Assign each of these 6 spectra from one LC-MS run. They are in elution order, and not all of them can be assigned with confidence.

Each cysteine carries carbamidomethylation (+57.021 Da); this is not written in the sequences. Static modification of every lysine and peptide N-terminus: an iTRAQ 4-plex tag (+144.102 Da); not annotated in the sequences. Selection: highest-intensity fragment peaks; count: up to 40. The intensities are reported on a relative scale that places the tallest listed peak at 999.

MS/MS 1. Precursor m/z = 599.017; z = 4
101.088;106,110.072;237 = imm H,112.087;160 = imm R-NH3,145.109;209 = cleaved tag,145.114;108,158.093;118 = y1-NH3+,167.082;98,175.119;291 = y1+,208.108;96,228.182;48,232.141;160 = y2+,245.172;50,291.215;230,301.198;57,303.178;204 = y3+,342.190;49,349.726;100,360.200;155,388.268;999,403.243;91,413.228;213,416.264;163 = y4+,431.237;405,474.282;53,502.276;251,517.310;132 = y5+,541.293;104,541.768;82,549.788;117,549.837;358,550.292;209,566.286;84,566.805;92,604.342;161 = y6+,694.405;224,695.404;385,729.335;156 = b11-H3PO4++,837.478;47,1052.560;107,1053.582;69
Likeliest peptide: RNSYRGHES(ph)EDSM(ox)STLAGR
Chance of being right: 45%
Other candidates: RNS(ph)YRGHESEDSM(ox)STLAGR (35%); RNSYRGHESEDS(ph)M(ox)STLAGR (5%)
Positional isomers that this scan does not fully resolve.

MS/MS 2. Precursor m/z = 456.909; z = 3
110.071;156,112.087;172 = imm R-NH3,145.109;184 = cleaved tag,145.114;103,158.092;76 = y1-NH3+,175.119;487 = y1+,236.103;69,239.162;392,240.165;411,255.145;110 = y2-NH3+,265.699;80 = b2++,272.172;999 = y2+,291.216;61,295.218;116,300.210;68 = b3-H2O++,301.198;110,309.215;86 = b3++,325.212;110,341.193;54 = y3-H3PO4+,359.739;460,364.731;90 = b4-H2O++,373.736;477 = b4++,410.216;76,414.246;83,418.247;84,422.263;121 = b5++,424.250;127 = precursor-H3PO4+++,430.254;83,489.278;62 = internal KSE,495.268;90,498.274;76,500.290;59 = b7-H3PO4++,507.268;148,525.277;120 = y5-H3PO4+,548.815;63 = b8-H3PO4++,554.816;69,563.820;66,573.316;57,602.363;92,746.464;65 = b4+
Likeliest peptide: IKSEPSS(ph)PR
Chance of being right: 95%
Other candidates: none close
Formula: C50[13C]6H98N15[15N]2O20P

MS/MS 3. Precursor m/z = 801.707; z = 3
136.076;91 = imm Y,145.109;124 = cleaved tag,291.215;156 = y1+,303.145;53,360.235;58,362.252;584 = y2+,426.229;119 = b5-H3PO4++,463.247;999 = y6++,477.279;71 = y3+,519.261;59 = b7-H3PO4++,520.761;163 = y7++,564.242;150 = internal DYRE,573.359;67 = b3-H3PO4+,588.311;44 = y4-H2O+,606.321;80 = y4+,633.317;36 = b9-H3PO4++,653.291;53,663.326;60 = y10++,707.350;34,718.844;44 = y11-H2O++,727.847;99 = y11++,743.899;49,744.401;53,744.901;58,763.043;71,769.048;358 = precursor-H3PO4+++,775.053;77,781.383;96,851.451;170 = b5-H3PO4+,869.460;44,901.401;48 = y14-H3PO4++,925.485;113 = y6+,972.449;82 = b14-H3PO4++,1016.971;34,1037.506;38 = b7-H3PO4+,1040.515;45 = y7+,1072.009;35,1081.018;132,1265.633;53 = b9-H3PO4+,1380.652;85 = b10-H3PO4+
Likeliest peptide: SKS(ph)YDEGLDDYREDAK
Chance of being right: 85%
Other candidates: S(ph)KSYDEGLDDYREDAK (15%)
Positional isomers that this scan does not fully resolve.
Formula: C91[13C]9H156N24[15N]3O39P
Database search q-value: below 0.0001

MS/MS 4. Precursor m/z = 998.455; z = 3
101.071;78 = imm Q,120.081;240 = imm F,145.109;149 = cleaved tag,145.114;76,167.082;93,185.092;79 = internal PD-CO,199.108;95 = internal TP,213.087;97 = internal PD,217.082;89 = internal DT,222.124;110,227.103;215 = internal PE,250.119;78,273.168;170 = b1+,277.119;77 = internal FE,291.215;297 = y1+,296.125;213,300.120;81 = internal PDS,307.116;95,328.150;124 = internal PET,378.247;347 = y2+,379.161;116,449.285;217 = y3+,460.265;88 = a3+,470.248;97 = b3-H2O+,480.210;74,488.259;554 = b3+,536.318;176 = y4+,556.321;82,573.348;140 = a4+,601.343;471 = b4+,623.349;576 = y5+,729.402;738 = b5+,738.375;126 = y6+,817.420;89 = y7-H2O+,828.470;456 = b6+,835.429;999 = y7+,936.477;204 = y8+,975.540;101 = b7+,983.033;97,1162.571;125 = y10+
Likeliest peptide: QSQIQVFEDGADTTS(ph)PETPDSSASK
Chance of being right: 75%
Other candidates: QSQIQVFEDGADT(ph)TSPETPDSSASK (15%); QSQIQVFEDGADTT(ph)SPETPDSSASK (10%)
Positional isomers that this scan does not fully resolve.

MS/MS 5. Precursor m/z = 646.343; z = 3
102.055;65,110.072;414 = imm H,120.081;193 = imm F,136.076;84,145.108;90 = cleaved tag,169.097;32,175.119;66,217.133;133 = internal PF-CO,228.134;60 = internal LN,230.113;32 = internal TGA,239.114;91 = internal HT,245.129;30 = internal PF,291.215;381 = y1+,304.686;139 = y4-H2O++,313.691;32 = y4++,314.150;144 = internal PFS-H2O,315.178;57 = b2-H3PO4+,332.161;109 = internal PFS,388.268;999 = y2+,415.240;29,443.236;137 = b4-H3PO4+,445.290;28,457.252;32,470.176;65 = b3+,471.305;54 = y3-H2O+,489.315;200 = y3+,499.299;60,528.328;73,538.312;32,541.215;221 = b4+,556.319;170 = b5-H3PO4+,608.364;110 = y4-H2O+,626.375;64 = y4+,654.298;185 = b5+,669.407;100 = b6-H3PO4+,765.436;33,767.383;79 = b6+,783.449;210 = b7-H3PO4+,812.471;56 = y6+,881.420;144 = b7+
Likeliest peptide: S(ph)TGALLNPFSVHTPK
Chance of being right: 55%
Other candidates: ST(ph)GALLNPFSVHTPK (40%)
Positional isomers that this scan does not fully resolve.

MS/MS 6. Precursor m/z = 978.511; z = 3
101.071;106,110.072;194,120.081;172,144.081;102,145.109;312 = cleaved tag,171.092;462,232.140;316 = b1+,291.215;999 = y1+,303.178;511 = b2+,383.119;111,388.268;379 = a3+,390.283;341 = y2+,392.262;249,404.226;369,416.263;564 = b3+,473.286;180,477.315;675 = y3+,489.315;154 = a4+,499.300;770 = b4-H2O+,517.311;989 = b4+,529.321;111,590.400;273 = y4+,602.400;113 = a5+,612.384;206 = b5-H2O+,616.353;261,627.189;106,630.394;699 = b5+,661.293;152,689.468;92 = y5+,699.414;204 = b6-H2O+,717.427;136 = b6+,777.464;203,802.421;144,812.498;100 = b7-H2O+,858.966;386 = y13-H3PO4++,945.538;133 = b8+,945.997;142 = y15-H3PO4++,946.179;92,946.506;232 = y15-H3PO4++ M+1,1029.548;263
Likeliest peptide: SALTLSLDSSPKSDEES(ph)EVISVK
Chance of being right: 65%
Other candidates: SALTLSLDSSPKS(ph)DEESEVISVK (15%); SALTLSLDSS(ph)PKSDEESEVISVK (5%)
Positional isomers that this scan does not fully resolve.

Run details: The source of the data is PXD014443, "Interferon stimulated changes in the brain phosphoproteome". Sample source (organism): Mus musculus. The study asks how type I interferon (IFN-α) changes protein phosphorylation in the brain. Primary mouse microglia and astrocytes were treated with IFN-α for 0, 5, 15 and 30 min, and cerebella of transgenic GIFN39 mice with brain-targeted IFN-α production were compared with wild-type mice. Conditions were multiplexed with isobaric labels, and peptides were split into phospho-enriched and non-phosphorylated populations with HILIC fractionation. Recorded for this sample: material: primary astrocytes; extract: singly phosphorylated peptides; fraction: 2. For digestion, trypsin was used. The mass spectrometer used for acquisition was Q Exactive.